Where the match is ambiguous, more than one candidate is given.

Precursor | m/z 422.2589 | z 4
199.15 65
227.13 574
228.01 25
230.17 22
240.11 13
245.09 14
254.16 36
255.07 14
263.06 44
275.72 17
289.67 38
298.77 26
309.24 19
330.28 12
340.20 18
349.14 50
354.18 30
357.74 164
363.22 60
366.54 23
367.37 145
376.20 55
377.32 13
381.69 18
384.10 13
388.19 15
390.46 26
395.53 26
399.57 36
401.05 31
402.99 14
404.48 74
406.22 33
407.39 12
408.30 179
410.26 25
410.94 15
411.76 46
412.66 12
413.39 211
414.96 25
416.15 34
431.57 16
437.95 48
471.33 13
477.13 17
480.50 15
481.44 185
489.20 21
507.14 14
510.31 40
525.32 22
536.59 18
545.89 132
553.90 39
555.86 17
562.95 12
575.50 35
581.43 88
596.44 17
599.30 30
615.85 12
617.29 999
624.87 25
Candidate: (tmt)-HASAEDIK(tmt)K(tmt), probability 98%
Modifications: a TMT 6/10/11-plex tag on the N-terminus, a TMT 6/10/11-plex tag on K8 and a TMT 6/10/11-plex tag on K9
Molecular formula: C66[13C]12H131N16[15N]3O21
Theoretical neutral mass: 1685.0081 Da
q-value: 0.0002
Order not fixed by the main ion series: H1-A2, D6-K8
Annotated peaks: y4++ = 481.44 | y2++ or b1 = 367.37 | y5++ = 545.89 | y6++ = 581.43 | y1 = 376.20 | a2 = 410.26 | y7++ = 624.87 | b3 = 525.32 | y1 13C = 377.32

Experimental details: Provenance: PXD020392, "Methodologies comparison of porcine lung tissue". Sample species: Sus scrofa domesticus. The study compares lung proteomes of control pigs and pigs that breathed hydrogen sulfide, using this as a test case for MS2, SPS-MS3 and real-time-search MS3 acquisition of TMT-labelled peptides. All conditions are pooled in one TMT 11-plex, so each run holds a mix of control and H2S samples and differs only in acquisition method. Conditions of this sample: material: lung tissue; tmt mix: control and hydrogen sulfide inhalation lung samples; fraction: fraction 4. The protease here was trypsin. Acquisition: CID on Orbitrap Fusion Lumos. Fragments were measured at unit resolution, so match them within 0.5 m/z.